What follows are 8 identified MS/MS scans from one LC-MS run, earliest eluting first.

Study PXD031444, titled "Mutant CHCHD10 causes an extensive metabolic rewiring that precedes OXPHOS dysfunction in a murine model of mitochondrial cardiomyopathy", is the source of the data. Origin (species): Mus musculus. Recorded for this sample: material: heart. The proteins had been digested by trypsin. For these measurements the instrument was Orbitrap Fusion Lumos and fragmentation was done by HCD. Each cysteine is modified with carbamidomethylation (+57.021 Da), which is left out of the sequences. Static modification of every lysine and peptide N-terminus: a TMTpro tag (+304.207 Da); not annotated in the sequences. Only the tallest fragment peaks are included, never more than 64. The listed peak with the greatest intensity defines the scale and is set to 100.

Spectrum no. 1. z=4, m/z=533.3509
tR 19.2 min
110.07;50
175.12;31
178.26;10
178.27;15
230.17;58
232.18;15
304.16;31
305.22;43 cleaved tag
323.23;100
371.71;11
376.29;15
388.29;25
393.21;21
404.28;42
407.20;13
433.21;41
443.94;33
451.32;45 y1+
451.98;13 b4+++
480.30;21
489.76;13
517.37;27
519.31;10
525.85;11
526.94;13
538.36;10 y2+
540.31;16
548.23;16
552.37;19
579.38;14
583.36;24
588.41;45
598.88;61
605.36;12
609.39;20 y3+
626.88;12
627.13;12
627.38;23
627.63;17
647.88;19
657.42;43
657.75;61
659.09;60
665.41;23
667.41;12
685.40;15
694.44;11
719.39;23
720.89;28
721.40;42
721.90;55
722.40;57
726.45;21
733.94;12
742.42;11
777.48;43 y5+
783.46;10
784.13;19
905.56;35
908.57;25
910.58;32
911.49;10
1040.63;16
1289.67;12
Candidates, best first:
- KSPKPAASK (prob. 0.90)

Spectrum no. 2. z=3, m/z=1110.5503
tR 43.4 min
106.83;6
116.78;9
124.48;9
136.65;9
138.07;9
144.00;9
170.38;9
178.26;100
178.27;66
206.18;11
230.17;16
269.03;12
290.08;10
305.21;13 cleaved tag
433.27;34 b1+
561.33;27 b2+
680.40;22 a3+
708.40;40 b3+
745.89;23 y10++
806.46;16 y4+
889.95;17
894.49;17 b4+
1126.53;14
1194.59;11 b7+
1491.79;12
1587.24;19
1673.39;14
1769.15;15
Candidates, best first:
- QQFWGNEGTAEGTEPSQSERPEEK (prob. 0.90)

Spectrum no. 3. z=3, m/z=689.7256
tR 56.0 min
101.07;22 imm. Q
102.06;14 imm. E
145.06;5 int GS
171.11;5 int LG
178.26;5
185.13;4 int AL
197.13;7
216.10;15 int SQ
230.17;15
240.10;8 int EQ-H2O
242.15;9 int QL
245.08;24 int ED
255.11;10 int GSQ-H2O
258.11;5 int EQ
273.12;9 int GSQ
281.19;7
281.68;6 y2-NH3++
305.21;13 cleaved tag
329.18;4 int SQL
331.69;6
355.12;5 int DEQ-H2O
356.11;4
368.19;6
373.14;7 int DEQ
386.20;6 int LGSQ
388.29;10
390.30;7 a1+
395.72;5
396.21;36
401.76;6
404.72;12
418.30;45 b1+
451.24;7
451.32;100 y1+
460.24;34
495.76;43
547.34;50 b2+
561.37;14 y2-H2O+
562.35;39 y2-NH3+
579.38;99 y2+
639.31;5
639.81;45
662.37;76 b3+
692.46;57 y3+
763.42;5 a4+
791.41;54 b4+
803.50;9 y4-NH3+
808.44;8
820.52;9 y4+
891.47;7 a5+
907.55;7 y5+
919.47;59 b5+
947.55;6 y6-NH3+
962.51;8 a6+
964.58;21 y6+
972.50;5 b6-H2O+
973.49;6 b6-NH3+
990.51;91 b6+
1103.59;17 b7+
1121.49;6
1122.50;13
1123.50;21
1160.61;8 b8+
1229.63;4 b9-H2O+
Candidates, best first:
- IEDEQALGSQLQK (prob. 0.99)

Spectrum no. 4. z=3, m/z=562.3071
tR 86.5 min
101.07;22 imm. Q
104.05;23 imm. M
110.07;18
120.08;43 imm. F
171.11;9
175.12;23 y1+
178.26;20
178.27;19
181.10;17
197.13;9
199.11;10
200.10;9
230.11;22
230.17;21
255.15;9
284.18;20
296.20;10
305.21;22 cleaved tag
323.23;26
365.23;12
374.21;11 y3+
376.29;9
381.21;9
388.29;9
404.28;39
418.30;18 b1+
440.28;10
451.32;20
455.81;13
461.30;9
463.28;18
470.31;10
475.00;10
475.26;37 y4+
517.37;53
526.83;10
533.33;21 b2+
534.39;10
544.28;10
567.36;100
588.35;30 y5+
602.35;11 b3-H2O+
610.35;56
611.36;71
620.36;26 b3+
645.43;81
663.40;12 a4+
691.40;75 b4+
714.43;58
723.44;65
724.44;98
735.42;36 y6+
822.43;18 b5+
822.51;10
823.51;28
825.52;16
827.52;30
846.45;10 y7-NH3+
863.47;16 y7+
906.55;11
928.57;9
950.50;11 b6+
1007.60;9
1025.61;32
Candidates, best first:
- LDSAMQFLTAQR (prob. 0.99)

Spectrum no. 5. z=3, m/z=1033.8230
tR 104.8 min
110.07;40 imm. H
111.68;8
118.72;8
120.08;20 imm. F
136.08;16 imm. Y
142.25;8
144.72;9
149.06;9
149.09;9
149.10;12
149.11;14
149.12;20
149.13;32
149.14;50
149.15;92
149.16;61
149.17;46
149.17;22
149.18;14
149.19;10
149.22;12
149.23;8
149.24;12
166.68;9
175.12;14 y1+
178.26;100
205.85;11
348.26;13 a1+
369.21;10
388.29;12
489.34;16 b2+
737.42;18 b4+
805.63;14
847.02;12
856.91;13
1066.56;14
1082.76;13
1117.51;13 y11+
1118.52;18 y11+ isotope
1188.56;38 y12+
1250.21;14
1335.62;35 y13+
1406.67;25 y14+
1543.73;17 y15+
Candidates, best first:
- AIM[Oxidation]TYVSCFYHAFAGAEQAETAANR (prob. 0.90)

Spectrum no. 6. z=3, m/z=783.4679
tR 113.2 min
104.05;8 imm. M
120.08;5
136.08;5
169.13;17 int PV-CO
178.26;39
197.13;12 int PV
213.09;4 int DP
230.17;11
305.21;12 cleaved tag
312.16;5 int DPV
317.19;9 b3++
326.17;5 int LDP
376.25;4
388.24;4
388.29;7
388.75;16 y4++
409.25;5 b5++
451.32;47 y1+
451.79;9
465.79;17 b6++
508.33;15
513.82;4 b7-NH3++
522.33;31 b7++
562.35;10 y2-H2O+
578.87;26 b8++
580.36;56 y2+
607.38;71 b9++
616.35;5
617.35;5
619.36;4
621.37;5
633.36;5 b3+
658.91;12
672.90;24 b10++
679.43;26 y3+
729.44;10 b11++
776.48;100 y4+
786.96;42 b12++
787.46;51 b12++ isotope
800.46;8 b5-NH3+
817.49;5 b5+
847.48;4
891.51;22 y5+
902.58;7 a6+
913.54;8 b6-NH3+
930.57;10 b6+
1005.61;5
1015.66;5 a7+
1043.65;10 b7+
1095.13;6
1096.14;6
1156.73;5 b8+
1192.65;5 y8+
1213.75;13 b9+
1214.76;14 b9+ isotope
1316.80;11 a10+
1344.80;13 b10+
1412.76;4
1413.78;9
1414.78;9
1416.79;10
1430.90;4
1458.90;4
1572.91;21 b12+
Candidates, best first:
- GRDLAILLGMLDPVEK (prob. 0.99)

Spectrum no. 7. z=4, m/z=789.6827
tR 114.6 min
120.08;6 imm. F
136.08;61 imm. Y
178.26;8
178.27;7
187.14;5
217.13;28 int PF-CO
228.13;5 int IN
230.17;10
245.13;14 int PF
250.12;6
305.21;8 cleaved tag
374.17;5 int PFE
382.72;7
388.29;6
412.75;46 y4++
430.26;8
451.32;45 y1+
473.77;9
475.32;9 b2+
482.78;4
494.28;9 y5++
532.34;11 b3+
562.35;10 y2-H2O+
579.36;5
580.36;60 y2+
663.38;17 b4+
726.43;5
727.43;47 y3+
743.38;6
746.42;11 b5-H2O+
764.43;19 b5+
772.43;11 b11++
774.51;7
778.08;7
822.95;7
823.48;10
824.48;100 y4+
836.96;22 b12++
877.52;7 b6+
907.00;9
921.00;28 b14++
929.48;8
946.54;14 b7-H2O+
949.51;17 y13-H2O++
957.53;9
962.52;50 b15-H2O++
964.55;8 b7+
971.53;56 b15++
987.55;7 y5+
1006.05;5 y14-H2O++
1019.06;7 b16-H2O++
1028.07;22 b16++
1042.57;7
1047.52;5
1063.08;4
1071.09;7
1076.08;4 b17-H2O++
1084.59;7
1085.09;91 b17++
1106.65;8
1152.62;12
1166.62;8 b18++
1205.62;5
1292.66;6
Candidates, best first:
- GLGMTLSYLFREPATINYPFEK (prob. 0.99)

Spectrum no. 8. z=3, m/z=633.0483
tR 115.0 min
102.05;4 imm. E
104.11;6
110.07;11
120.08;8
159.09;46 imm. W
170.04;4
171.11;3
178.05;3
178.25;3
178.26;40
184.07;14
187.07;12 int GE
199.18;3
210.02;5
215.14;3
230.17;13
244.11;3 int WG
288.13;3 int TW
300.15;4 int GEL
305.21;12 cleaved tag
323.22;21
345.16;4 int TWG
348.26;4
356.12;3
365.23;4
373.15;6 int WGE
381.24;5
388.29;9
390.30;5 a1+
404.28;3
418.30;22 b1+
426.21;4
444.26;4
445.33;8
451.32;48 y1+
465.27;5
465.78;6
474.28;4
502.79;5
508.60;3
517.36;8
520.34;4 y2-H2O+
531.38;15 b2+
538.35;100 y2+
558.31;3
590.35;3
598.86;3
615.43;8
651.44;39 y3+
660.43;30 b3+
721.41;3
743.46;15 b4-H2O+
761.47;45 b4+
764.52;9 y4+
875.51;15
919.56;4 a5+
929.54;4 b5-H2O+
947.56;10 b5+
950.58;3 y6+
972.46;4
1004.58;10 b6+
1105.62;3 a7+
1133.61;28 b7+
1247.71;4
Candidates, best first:
- ILETWGELLSK (prob. 0.99)